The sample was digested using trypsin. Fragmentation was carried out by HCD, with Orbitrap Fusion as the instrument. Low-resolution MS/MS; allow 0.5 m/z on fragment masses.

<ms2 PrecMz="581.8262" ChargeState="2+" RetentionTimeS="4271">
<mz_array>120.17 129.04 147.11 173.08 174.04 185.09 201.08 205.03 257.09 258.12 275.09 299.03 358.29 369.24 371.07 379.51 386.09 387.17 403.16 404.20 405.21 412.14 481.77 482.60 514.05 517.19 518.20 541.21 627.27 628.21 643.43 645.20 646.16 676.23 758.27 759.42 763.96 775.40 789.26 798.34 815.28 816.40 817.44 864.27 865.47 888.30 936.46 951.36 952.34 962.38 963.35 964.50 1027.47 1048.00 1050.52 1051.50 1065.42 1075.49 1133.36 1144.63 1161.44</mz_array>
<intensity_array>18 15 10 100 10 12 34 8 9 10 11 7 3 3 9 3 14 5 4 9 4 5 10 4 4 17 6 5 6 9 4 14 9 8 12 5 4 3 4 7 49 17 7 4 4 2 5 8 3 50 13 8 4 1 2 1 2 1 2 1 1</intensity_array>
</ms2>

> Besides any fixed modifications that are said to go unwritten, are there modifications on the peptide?
No modification to report.

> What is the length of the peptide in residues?
Length: 10 residues.

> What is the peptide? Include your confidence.
  SLFGLQLEQK (confidence 99%)

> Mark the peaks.
120.17 (Imm-F), 129.04 (y1-H2O), 147.11 (y1), 173.08 (a2), 201.08 (b2), 257.09 (y2-H2O), 258.12 (y2-NH3), 275.09 (y2), 379.51 (y6 2+), 386.09 (y3-H2O), 404.20 (y3), 481.77 (y8 2+), 517.19 (y4), 627.27 (y5-H2O), 628.21 (b6-H2O or y5-NH3), 645.20 (y5), 758.27 (y6), 798.34 (y7-NH3), 815.28 (y7), 816.40 (y7 isotope), 888.30 (b8), 962.38 (y8), 963.35 (y8 isotope)

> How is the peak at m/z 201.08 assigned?
The signal at m/z 201.08 is annotated b2: the first 2 residues (SL), charge 1+.

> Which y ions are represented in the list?
y1, y2, y3, y4, y5, y6, y7 and y8.